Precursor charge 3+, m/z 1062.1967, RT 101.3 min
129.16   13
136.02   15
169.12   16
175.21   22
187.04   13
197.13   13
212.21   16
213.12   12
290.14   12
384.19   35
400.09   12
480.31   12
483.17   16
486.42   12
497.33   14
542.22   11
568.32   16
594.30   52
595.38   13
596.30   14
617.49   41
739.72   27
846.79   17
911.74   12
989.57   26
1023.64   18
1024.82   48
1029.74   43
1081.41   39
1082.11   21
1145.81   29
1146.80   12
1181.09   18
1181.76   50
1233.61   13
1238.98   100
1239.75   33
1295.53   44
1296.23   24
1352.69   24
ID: VPNGDLLDAELAGVEVDEDGRVIVDQYQR (prob. 0.90)
Mods: none; Mass error: -0.0 ppm; Share of listed intensity explained: 59%; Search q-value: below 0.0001
Annotation:
129.16   13 <none>
136.02   15 <imm(Y)>
169.12   16 <a(2)>
175.21   22 <y(1)>
187.04   13 <none>
197.13   13 <b(2)>
212.21   16 <none>
213.12   12 <none>
290.14   12 <none>
384.19   35 <none>
400.09   12 <none>
480.31   12 <none>
483.17   16 <b(5)>
486.42   12 <none>
497.33   14 <none>
542.22   11 <none>
568.32   16 <a(6)>
594.30   52 <y(4)>
595.38   13 <y(4) isotope>
596.30   14 <b(6)>
617.49   41 <y(10)++>
739.72   27 <y(12)++>
846.79   17 <y(14)++>
911.74   12 <none>
989.57   26 <none>
1023.64   18 <none>
1024.82   48 <y(18)++>
1029.74   43 <none>
1081.41   39 <y(19)++>
1082.11   21 <none>
1145.81   29 <y(20)++>
1146.80   12 <none>
1181.09   18 <y(21)++>
1181.76   50 <none>
1233.61   13 <y(10)>
1238.98   100 <y(22)++ or b(24)++>
1239.75   33 <none>
1295.53   44 <y(23)++>
1296.23   24 <b(25)++>
1352.69   24 <none>

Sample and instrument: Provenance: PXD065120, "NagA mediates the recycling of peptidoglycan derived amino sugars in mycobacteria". The specimen is from Mycolicibacterium smegmatis. Experimental condition: material: whole cells; medium: Middlebrook 7H9; time: mid-exponential phase (OD600 0.8); genotype: nagA deletion mutant. The peptides result from digestion with trypsin. Instrument | Orbitrap Fusion. Fragment m/z values are accurate only to about 0.5.